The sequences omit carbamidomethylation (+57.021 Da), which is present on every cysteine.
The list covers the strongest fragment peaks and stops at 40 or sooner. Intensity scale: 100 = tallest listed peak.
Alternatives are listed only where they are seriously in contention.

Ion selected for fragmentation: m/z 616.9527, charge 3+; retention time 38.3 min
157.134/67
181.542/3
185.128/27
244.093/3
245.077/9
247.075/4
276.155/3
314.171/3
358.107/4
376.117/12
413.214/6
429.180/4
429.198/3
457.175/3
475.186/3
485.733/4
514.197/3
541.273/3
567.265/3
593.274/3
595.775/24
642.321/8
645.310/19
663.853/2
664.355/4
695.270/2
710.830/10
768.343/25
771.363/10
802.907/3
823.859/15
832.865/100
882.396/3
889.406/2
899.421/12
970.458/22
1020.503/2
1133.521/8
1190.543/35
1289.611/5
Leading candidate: AIEDMVGYAQETQHEK
Chance of being right: 0.99
Competing matches: none in contention
Share of listed intensity explained: 94%
From protein: 26S proteasome non-ATPase regulatory subunit 1 (PSMD1, Q99460)
Position in protein: 528-543
Species: Homo sapiens
Termini: one end was not made by the enzyme
Residues whose order the peaks leave open: E15-K16
Peak assignments:
mz,ion
276.155,y2 +EK
413.214,y3 +H
541.273,y4 +Q
642.321,y5 +T
771.363,y6 +E
899.421,y7 +Q
970.458,y8 +A
485.733,y8(2+)
1133.521,y9 +Y
567.265,y9(2+)
1190.543,y10 +G
595.775,y10(2+)
1289.611,y11 +V
645.310,y11(2+)
710.830,y12(2+) +M
768.343,y13(2+) +D
832.865,y14(2+) +E
889.406,y15(2+) +I
593.274,y15(3+)
185.128,b2 +AI
314.171,b3 +E
429.198,b4 +D
882.396,y7-NH3
823.859,y14-H2O(2+)
157.134,a2
245.077,int. ED
247.075,int. DM
358.107,int. EDM-H2O
376.117,int. EDM
475.186,int. EDMV

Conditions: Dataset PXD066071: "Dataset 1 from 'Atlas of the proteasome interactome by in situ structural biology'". The sample derives from Homo sapiens. The sample: treatment: in situ SDA crosslinking with UV; fraction: SEC fraction 9. The enzyme used for digestion was trypsin. MS/MS acquired on Orbitrap Eclipse.